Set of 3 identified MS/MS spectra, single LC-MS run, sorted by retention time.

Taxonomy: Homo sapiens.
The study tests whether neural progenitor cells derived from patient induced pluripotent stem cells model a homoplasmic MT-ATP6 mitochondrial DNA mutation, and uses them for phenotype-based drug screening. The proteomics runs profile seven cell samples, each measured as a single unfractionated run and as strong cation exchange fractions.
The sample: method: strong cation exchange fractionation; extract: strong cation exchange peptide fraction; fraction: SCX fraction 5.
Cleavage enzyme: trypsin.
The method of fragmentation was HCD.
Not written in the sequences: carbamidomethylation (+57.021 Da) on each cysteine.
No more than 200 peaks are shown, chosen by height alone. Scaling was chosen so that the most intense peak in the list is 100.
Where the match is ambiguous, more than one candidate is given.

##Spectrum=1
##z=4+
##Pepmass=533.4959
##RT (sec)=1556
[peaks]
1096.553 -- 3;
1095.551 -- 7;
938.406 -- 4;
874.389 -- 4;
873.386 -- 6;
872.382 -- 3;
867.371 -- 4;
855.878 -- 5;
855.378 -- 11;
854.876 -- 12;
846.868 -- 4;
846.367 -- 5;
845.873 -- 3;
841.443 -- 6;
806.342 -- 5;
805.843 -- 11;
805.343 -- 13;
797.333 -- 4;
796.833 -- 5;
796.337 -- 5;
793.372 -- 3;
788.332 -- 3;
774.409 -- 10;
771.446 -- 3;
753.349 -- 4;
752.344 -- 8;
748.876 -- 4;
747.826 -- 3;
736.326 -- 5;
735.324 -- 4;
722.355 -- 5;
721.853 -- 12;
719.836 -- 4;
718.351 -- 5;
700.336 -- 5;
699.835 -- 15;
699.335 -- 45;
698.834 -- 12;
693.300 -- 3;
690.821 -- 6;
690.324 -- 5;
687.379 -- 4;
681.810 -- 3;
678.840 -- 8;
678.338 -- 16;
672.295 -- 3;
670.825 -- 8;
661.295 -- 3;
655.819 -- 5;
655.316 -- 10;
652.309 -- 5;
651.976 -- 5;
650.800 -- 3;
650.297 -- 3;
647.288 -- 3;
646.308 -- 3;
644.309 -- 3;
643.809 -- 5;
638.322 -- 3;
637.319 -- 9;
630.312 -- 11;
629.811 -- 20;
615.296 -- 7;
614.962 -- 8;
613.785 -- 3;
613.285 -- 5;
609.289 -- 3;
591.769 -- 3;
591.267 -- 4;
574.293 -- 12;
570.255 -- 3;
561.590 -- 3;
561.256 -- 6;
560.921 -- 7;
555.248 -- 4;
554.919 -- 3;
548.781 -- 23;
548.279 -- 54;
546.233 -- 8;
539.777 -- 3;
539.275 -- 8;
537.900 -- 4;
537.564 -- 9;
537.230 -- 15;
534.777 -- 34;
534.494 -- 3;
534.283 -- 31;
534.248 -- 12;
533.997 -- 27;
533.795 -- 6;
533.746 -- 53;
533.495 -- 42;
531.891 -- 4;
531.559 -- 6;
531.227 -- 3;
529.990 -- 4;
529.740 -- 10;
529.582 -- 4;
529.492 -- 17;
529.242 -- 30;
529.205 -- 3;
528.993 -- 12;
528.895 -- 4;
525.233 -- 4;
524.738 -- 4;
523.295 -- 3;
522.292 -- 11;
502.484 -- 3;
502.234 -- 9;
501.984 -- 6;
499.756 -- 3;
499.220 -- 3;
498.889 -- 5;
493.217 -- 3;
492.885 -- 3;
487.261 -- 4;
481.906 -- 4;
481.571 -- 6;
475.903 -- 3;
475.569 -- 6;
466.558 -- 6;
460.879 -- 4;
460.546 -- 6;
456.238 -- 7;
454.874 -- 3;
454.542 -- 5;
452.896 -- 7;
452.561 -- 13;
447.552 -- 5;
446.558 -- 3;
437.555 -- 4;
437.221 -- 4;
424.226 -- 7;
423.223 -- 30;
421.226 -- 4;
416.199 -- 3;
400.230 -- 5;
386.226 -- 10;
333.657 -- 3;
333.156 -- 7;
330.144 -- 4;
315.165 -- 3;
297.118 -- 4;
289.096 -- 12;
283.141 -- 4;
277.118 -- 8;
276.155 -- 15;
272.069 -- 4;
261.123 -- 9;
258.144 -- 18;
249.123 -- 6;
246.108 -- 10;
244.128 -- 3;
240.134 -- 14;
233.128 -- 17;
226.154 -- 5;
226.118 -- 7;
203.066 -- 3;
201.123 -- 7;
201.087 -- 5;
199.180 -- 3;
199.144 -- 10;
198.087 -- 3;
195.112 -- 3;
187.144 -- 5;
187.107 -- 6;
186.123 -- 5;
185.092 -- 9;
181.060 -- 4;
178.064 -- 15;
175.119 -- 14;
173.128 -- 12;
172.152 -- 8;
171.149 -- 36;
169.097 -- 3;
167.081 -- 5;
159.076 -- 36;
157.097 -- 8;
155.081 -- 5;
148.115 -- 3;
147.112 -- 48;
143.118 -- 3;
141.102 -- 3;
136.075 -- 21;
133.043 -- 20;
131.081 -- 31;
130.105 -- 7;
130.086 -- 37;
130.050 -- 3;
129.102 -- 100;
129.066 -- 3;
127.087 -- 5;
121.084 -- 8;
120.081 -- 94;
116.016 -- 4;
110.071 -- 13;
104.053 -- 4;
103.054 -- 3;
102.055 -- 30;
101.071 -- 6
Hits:
1) CQKEFEKDKADDDVFEK	confident, 99%
Identified fragments:
y1	147.112
y2	276.155
y3	423.223
y4	522.292
y5	637.319
y6	752.344
y7	867.371
y8	938.406
y10^2	591.267
y11^2	655.316
y12^2	719.836
y13^2	793.372
y15^3	614.962
b2	289.096
b4	546.233
b5	693.300
b11^3	460.546
b12^2	747.826
b12^3	498.889
b13^2	805.343
b13^3	537.230
b14^2	854.876
b14^3	570.255
y1-18	129.102
y1-17	130.086
y2-18	258.144
y6-17	735.324
y11-18^2	646.308
b2-17	272.069
b4-17	529.205
b13-18^2	796.337
b13-17^2	796.833
b14-18^2	845.873
b14-17^2	846.367
a1	133.043
prec-18^4	528.993
prec^4	533.495
int. DKA	315.165
Imm-Q	101.071
Imm-E	102.055
Imm-F	120.081
Imm-F isotope	121.084
y1-18 isotope	130.105
y1 isotope	148.115
y3 isotope	424.226
b11^3 isotope	460.879
b12^3 isotope	499.220
y4 isotope	523.295
prec-18^4 isotope	529.242
prec-18^4 2nd isotope	529.492
prec-18^4 3rd isotope	529.740
prec^4 isotope	533.746
prec^4 2nd isotope	533.997
prec^4 3rd isotope	534.248
b13^3 isotope	537.564
b13^3 2nd isotope	537.900
y10^2 isotope	591.769
y15^3 isotope	615.296
y5 isotope	638.322
y11^2 isotope	655.819
y6 isotope	753.349
b13-17^2 isotope	797.333
b13^2 isotope	805.843
b13^2 2nd isotope	806.342
b14-17^2 isotope	846.868
b14^2 isotope	855.378
b14^2 2nd isotope	855.878

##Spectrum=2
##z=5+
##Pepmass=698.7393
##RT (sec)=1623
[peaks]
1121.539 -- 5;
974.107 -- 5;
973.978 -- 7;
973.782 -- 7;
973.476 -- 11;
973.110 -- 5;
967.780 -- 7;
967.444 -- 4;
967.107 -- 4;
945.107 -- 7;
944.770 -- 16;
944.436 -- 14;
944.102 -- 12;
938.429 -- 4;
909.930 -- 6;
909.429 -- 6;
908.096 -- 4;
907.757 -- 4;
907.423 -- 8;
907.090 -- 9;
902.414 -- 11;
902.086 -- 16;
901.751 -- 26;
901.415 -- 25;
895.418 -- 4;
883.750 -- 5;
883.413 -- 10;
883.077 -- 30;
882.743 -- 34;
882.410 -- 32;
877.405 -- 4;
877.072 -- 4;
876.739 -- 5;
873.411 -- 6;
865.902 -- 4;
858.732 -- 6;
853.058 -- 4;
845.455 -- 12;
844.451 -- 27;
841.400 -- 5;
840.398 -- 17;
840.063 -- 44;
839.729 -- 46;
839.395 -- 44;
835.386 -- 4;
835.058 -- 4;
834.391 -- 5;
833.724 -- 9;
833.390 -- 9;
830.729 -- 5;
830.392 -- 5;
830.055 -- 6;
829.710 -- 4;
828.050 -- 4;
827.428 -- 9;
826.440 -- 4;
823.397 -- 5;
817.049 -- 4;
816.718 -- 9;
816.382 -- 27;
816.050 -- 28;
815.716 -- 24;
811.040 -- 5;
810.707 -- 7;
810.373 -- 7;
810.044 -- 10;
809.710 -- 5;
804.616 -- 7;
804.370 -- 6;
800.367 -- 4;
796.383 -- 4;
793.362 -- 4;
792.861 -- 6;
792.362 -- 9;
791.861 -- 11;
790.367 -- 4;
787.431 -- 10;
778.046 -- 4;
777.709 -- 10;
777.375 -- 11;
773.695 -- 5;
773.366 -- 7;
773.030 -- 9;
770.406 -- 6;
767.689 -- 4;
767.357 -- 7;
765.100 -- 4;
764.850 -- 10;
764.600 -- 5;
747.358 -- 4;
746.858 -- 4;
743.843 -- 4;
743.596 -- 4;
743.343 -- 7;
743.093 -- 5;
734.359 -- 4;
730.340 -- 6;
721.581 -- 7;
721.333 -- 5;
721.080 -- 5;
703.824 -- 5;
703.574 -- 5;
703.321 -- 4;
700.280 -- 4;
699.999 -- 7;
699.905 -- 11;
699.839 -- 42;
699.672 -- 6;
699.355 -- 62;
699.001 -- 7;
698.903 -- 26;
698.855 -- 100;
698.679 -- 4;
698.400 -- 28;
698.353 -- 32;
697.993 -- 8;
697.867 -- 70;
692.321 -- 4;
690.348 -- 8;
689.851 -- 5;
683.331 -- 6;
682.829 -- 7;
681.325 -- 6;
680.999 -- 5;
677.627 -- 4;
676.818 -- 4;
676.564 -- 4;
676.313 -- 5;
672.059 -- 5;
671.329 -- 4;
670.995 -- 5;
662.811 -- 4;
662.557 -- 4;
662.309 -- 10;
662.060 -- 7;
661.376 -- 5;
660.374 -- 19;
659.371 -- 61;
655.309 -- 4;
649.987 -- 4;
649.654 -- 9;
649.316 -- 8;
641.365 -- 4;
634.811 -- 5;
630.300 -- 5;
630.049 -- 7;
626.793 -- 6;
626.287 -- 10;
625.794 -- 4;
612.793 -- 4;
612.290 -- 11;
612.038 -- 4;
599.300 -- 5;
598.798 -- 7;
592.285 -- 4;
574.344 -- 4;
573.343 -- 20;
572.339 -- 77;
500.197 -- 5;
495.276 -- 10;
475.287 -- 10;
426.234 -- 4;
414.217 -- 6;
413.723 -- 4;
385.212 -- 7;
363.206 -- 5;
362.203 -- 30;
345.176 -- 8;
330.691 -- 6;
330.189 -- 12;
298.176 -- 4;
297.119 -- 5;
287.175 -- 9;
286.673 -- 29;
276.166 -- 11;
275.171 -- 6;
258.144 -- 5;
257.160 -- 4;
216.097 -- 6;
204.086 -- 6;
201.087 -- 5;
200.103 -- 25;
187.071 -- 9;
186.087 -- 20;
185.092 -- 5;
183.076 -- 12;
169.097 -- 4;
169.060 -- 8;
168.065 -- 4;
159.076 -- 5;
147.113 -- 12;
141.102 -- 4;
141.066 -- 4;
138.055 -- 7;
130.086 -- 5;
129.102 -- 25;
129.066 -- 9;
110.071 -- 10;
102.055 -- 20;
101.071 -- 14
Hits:
1) AQQNTDKDAAAHLQTSHKPSAEDAEGQSPLSQK selected as M+1	fairly confident, 90%
Identified fragments:
y1	147.113
y2	275.171
y3	362.203
y4	475.287
y5	572.339
y5^2	286.673
y6	659.371
y6^2	330.189
y7	787.431
y8	844.451
b2	200.103
b12^2	626.287
b13^2	682.829
b14^2	746.858
b17^2	909.429
b18^3	649.316
b21^3	734.359
b22^3	777.375
b23^3	815.716
b24^3	839.395
b25^3	882.410
b27^3	944.102
b28^3	973.110
y1-18	129.102
y1-17	130.086
y2-18	257.160
y2-17	258.144
y3-17	345.176
y6-18	641.365
y7-17	770.406
y7-18^2	385.212
y8-18	826.440
y8-17	827.428
y8-18^2	413.723
y8-17^2	414.217
b2-17	183.076
int. SA-18	141.066
int. SA	159.076
int. PS	185.092
int. GQ	186.087
int. DA	187.071
int. AE	201.087
int. NT	216.097
int. SPL	298.176
int. QSPL	426.234
int. PSAED	500.197
Imm-Q	101.071
Imm-E	102.055
Imm-H	110.071
y5^2 isotope	287.175
y6^2 isotope	330.691
y3 isotope	363.206
y5 isotope	573.343
y5 2nd isotope	574.344
b12^2 isotope	626.793
b18^3 isotope	649.654
b18^3 2nd isotope	649.987
y6 isotope	660.374
y6 2nd isotope	661.376
b13^2 isotope	683.331
b14^2 isotope	747.358
b22^3 isotope	777.709
b22^3 2nd isotope	778.046
b23^3 isotope	816.050
b23^3 2nd isotope	816.382
b23^3 3rd isotope	816.718
b24^3 isotope	839.729
b24^3 2nd isotope	840.063
b24^3 3rd isotope	840.398
y8 isotope	845.455
b25^3 isotope	882.743
b25^3 2nd isotope	883.077
b25^3 3rd isotope	883.413
b17^2 isotope	909.930
b27^3 isotope	944.436
b27^3 2nd isotope	944.770
b27^3 3rd isotope	945.107

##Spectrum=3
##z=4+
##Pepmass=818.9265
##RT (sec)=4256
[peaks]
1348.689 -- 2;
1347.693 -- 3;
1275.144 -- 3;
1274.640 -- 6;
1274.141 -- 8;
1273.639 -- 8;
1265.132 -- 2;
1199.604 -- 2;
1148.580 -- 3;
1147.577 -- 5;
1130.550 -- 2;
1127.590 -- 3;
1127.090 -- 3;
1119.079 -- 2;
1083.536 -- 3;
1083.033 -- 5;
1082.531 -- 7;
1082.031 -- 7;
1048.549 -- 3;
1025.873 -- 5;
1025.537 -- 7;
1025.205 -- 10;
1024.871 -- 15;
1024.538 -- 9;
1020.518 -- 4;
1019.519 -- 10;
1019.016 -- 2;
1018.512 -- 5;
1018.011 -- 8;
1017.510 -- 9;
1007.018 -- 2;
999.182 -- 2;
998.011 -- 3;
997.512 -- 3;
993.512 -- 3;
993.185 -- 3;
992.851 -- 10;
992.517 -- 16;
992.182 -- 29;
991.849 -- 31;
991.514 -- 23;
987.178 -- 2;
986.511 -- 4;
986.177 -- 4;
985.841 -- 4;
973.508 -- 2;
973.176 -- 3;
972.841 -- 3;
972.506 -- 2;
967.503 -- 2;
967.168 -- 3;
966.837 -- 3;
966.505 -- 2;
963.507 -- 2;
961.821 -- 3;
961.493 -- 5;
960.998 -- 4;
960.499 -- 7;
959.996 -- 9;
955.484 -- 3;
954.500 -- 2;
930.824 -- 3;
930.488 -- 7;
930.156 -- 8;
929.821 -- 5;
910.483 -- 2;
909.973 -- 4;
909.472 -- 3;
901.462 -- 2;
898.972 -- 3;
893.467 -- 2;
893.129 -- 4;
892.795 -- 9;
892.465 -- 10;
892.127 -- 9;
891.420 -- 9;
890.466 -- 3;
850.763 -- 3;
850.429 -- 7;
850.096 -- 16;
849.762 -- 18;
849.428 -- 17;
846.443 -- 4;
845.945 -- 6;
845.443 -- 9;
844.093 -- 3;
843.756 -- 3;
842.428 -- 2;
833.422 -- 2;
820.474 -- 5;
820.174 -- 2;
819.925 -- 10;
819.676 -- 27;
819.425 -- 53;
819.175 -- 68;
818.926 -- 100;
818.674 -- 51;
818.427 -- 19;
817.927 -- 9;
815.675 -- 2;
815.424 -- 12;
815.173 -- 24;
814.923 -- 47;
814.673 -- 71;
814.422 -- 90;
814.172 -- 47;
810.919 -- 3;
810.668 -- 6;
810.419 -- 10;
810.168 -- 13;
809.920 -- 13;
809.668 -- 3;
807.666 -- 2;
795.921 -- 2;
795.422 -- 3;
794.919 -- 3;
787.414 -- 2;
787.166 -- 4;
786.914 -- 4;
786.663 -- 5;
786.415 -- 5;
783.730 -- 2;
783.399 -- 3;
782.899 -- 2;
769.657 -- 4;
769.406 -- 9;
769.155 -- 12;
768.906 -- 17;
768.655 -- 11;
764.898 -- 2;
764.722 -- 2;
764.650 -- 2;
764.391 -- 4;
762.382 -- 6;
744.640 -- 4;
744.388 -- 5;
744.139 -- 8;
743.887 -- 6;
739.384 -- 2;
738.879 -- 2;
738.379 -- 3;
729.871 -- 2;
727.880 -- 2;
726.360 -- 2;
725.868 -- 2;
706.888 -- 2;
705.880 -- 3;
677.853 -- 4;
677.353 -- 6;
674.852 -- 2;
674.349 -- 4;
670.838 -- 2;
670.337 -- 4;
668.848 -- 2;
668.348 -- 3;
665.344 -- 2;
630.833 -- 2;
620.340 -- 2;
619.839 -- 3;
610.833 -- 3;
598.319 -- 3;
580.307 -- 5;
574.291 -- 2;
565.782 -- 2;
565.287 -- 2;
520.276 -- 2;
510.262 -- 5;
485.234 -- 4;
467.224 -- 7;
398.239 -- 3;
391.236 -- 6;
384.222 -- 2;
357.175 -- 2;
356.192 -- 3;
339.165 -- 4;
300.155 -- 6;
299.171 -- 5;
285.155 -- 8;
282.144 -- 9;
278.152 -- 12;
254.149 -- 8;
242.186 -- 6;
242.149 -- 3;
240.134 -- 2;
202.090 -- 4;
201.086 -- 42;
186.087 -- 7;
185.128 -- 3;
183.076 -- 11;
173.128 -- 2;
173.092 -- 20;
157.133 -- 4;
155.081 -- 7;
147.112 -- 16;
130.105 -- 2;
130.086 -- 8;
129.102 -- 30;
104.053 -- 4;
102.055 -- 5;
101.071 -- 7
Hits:
1) EAVGQLKPTGKEDTQTLQSLQKENQELMK selected as M+1	fairly confident, 90%
Identified fragments:
y1	147.112
y2	278.152
y3	391.236
y4	520.276
y6	762.382
y7	891.420
y8	1019.519
y8^2	510.262
y9	1147.577
y9^2	574.291
y10^2	630.833
y11	1347.693
y11^2	674.349
y12^2	738.379
y13^2	794.919
y14^2	845.443
y15^2	909.472
y16^2	959.996
y17^2	1017.510
y18^2	1082.031
y19^3	764.391
y20^3	783.399
y22^2	1273.639
y22^3	849.428
y23^3	892.127
y24^3	929.821
y25^3	972.506
y26^3	991.514
y26^4	743.887
y27^3	1024.538
y27^4	768.655
y28^4	786.415
b2	201.086
b3	300.155
b4	357.175
b5	485.234
b6	598.319
b12^2	619.839
b13^2	677.353
b14^2	727.880
b16^2	842.428
b17^2	898.972
b21^2	1127.090
y1-18	129.102
y1-17	130.086
y9-17	1130.550
y9-18^2	565.287
y9-17^2	565.782
y11-18^2	665.344
y12-17^2	729.871
y22-17^2	1265.132
b2-18	183.076
b3-18	282.144
b4-18	339.165
b5-18	467.224
b6-18	580.307
b12-18^2	610.833
b13-18^2	668.348
b15-18^2	782.899
b16-18^2	833.422
b17-17^2	890.466
b19-18^2	997.512
a1	102.055
a2	173.092
prec-18^4	814.172
prec-17^4	814.422
prec^4	818.674
int. GQ	186.087
int. QL	242.149
int. LK	242.186
int. VGQ	285.155
int. GQL	299.171
int. AVGQ	356.192
int. KPTG	384.222
int. VGQL	398.239
Imm-Q	101.071
Imm-M	104.053
y1-18 isotope	130.105
b2 isotope	202.090
b12^2 isotope	620.340
b13-18^2 isotope	668.848
y11^2 isotope	674.852
b13^2 isotope	677.853
y12^2 isotope	738.879
y12^2 2nd isotope	739.384
y26^4 isotope	744.139
y26^4 2nd isotope	744.388
y26^4 3rd isotope	744.640
y19^3 isotope	764.722
y27^4 isotope	768.906
y27^4 2nd isotope	769.155
y27^4 3rd isotope	769.406
y20^3 isotope	783.730
y28^4 isotope	786.663
y28^4 2nd isotope	786.914
y28^4 3rd isotope	787.166
y13^2 isotope	795.422
y13^2 2nd isotope	795.921
prec-17^4 isotope	814.673
prec-17^4 2nd isotope	814.923
prec-17^4 3rd isotope	815.173
prec^4 isotope	818.926
prec^4 2nd isotope	819.175
prec^4 3rd isotope	819.425
y14^2 isotope	845.945
y14^2 2nd isotope	846.443
y22^3 isotope	849.762
y22^3 2nd isotope	850.096
y22^3 3rd isotope	850.429
y23^3 isotope	892.465
y23^3 2nd isotope	892.795
y23^3 3rd isotope	893.129
y15^2 isotope	909.973
y24^3 isotope	930.156
y24^3 2nd isotope	930.488
y24^3 3rd isotope	930.824
y16^2 isotope	960.499
y16^2 2nd isotope	960.998
y16^2 3rd isotope	961.493
y25^3 isotope	972.841
y25^3 2nd isotope	973.176
y25^3 3rd isotope	973.508
y26^3 isotope	991.849
y26^3 2nd isotope	992.182
y26^3 3rd isotope	992.517
b19-18^2 isotope	998.011
y17^2 isotope	1018.011
y17^2 2nd isotope	1018.512
y17^2 3rd isotope	1019.016
y8 isotope	1020.518
y27^3 isotope	1024.871
y27^3 2nd isotope	1025.205
y27^3 3rd isotope	1025.537
y18^2 isotope	1082.531
y18^2 2nd isotope	1083.033
y18^2 3rd isotope	1083.536
b21^2 isotope	1127.590
y9 isotope	1148.580
y22^2 isotope	1274.141
y22^2 2nd isotope	1274.640
y22^2 3rd isotope	1275.144
y11 isotope	1348.689